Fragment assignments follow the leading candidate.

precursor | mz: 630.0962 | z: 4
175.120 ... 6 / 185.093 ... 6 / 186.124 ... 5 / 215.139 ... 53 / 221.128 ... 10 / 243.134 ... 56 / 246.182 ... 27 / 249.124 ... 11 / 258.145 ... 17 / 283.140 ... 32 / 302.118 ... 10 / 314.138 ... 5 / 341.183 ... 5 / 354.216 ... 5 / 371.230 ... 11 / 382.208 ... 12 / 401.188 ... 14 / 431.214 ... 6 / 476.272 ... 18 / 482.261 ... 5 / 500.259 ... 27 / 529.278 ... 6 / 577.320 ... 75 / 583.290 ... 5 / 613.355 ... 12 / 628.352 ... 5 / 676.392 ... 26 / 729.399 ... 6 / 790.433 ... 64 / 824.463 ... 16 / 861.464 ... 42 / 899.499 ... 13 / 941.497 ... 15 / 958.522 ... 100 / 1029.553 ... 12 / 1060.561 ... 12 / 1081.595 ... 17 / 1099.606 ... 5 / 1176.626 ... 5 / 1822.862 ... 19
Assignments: a2 (215.139), int TF-CO (221.128), b2 (243.134), y2 (246.182), int TF (249.124), int TGV (258.145), int PAN (283.140), int PGM(ox) (302.118), b7^2 (371.230), int PANV (382.208), int PGM(ox)V (401.188), int VTTE (431.214), y4 (476.272), b5-H2O (482.261), y5 (577.320), b6 (613.355), y6 (676.392), y14-H2O^2 (729.399), y7 (790.433), y8 (861.464), y9-NH3 (941.497), y9 (958.522), y10 (1029.553), y11 (1176.626)
Candidates, best first: {"IETGVLKPGM(ox)VVTFAPANVTTEVK": "very high"}
Molecular formula: C113H189N27O35S
Theoretical neutral mass: 2516.3560 Da
Precursor mass error: -0.1 ppm
Bonds covered: 12 of 23
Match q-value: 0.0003
Measured neutral mass: 2516.356 Da
Order not fixed by the main ion series: I1-E2, T3-L6, P8-T13, T21-E22, V23-K24

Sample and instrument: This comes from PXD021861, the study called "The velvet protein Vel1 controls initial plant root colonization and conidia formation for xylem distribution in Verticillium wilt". Source organism: Verticillium dahliae JR2. Mycelium grown 72 h in potato dextrose medium; lysate GFP-Trap pull-down, glycine elution, chloroform-methanol precipitation, RapiGest, trypsin digestion, StageTip cleanup; nanoLC on PepMap C18 50 cm column, Q Exactive HF, HCD, label-free quantification. The sample: strain: JR2; material: mycelium; medium: potato dextrose medium; time: 72 h growth; extract: GFP-Trap affinity pull-down. enzyme=trypsin. Instrument = Q Exactive HF. Charge deconvolution was applied to those fragments whose charge was readable.